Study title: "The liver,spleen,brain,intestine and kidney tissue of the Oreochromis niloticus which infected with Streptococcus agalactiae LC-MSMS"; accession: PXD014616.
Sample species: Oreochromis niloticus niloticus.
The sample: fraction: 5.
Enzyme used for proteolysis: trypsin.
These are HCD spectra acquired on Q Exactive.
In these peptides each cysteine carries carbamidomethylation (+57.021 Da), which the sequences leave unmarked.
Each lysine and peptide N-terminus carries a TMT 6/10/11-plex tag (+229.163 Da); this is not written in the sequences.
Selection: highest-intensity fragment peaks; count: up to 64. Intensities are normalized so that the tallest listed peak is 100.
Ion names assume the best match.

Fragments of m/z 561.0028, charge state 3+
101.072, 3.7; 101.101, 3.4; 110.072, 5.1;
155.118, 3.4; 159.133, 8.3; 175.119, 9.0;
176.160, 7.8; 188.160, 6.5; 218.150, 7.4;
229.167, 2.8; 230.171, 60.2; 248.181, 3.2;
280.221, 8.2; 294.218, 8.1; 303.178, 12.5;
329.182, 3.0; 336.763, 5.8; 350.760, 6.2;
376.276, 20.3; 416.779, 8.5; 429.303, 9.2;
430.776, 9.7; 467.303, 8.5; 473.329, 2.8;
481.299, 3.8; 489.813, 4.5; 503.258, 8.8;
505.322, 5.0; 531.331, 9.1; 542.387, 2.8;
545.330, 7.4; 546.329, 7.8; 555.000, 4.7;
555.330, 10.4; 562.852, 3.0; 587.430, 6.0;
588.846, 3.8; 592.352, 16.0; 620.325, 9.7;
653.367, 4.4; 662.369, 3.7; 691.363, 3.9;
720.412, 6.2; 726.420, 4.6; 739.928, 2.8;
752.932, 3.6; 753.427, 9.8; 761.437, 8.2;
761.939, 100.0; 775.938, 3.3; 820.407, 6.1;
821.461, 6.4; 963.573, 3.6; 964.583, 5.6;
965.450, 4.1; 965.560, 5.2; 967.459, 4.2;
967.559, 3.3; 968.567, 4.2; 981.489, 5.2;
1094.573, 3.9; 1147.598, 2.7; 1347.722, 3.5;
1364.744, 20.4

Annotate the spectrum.
y1 376.28
y2 505.32
y3 592.35
y4 720.41
y5 821.46
y6 981.49
y7 1094.57
b1 587.43
b1^2 294.22
b2^2 350.76
b3^2 430.78
b4^2 481.30
b5^2 545.33
b6^2 588.85
b7^2 653.37
precursor-H2O^3 555.00
precursor-NH3^3 555.33
immonium Q 101.07
whole tag 230.17

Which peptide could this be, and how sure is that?
KLCTQSEK
Conf.: 99%

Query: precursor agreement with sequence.
Theory gives m/z 561.0022; the error is then +1.0 ppm.